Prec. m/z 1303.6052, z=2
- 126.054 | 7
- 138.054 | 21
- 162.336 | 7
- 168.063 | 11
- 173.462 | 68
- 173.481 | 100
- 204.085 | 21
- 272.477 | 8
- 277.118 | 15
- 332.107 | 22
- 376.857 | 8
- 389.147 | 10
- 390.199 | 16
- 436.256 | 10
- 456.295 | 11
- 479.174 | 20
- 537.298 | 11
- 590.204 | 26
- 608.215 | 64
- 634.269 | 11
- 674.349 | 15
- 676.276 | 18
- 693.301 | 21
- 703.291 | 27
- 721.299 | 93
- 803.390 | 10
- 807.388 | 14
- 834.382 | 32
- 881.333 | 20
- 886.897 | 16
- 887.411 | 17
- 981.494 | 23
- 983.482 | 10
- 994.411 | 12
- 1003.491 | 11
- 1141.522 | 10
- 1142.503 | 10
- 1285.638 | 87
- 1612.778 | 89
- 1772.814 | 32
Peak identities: 436.26 (y4); 537.30 (y5 +T); 1285.64 (y12); 1612.78 (y15 +PET); 1772.81 (y16 +C(+57.02)); 332.11 (b3 +SDE); 479.17 (b4 +F); 608.22 (b5 +E); 721.30 (b6 +L); 834.38 (b7 +I); 994.41 (b8 +C(+57.02)); 590.20 (b5-H2O); 703.29 (b6-H2O); 693.30 (a6); 277.12 (int. EF); 390.20 (int. FEL)
Proposed sequence: SDEFELIC(+57.02)PETPGQTVEHTAFAK, probability 99%
Mods: carbamidomethylation on C8 | Formula: C114H172N28O40S | Theoretical neutral mass: 2605.2006 Da | Precursor mass error: -1.8 ppm | Cleavages seen: 9 of 22 | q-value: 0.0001 | Observed mass: 2605.196 Da

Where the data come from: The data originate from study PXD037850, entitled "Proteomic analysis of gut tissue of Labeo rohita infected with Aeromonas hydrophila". The sample comes from Labeo rohita. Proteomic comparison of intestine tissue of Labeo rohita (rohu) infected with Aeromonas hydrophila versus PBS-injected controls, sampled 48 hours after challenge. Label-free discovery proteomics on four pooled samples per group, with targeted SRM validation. Sample conditions: material: intestine tissue; treatment: vehicle (PBS injection); time: 48 hours post infection. Peptides were generated by digestion with trypsin. Peptides were fragmented with HCD and the spectra were recorded on Orbitrap Fusion.